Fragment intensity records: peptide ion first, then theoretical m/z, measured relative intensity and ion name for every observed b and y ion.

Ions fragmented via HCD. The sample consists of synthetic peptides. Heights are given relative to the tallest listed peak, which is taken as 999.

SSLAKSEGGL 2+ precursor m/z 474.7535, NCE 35
132.1019 609 y1
175.0713 330 b2
189.1234 170 y2
246.1448 80 y3
288.1554 100 b3
359.1925 100 b4
387.7214 130 y8²⁺
462.2195 90 y5
574.3195 60 b6
590.3144 410 y6
661.3515 999 y7
703.3621 60 b7
760.3835 60 b8
774.4356 519 y8
817.4050 100 b9
861.4677 50 y9

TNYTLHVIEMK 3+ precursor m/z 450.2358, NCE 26
147.1128 140 y1
216.0979 350 b2
278.1533 440 y2
310.1778 10 y5²⁺
365.6796 20 b6²⁺
378.7073 210 y6²⁺
379.1612 30 b3
407.1959 70 y3
435.2493 280 y7²⁺
485.7731 320 y8²⁺
520.2800 180 y4
567.3048 999 y9²⁺
619.3484 230 y5
624.3263 370 y10²⁺
730.3519 10 b6
756.4073 240 y6
829.4203 10 b7
869.4913 120 y7
970.5390 90 y8

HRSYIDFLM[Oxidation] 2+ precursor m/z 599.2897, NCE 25
166.0532 999 y1
279.1373 430 y2
294.1673 70 b2
381.1993 10 b3
386.6905 180 b6²⁺
426.2057 160 y3
460.2247 719 b7²⁺
516.7667 519 b8²⁺
541.2327 80 y4
544.2626 60 b4
654.3167 20 y5
657.3467 240 b5
772.3737 480 b6
904.4121 20 y7
919.4421 739 b7
1032.5261 989 b8
1060.5132 40 y8

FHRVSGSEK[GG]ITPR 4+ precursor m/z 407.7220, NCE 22
136.5895 30 y2²⁺
175.1190 70 y1
187.1133 30 y3²⁺
243.6554 20 y4²⁺
270.6557 10 b4²⁺
272.1717 440 y2
285.1346 50 b2
314.1717 10 b5²⁺
364.7243 50 y5²⁺
373.2194 999 y3
381.5282 270 b9³⁺
386.1985 30 b7²⁺
419.2229 250 b10³⁺
441.2357 30 b3
448.5845 30 y11³⁺
450.7198 170 b8²⁺
452.9055 170 b11³⁺
472.7616 20 y7²⁺
486.3035 410 y4
494.2708 110 y12³⁺
544.7884 20 y9²⁺
571.7887 240 b9²⁺
628.3307 30 b10²⁺
678.8546 20 b11²⁺
771.3896 10 b7
900.4323 30 b8

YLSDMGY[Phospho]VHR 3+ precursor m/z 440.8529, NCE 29
175.1190 200 y1
277.1547 90 b2
312.1779 150 y2
327.6416 20 y4²⁺
356.1523 130 y5²⁺
411.2463 180 y3
421.6726 350 y6²⁺
479.1861 120 y7²⁺
522.7021 210 y8²⁺
579.2441 30 y9²⁺
654.2759 180 y4
711.2974 999 y5
842.3379 350 y6
957.3648 120 y7
1044.3969 70 y8

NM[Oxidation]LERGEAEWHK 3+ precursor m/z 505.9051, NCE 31
147.1128 160 y1
262.0856 270 b2
284.1717 120 y2
335.6690 60 y5²⁺
375.1697 30 b3
423.6924 10 b7²⁺
459.2109 340 b8²⁺
470.2510 120 y3
506.7516 130 y8²⁺
571.2729 679 y9²⁺
599.2936 60 y4
627.8149 999 y10²⁺
660.3134 20 b5
670.3307 120 y5
701.3326 130 y11²⁺
856.3948 20 y7
1046.4572 20 b9
1232.5365 10 b10

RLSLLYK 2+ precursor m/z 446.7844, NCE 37
147.1128 539 y1
270.1924 30 b2
310.1761 240 y2
357.2245 190 b3
423.2602 40 y3
470.3085 999 b4
583.3926 939 b5
746.4559 130 b6

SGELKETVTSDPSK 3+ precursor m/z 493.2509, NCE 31
145.0608 170 b2
147.1128 130 y1
234.1448 110 y2
258.1448 20 b5²⁺
274.1034 170 b3
317.6558 80 y6²⁺
331.1976 979 y3
373.1900 60 b7²⁺
387.1874 100 b4
446.2245 140 y4
473.2480 40 b9²⁺
515.2824 40 b5
533.2566 370 y5
546.2826 80 y10²⁺
574.2775 20 b11²⁺
634.3043 999 y6
644.3250 130 b6
667.3459 40 y12²⁺
695.8566 110 y13²⁺
733.3727 90 y7
745.3727 529 b7
834.4203 70 y8
844.4411 120 b8
963.4630 80 y9
1091.5579 20 y10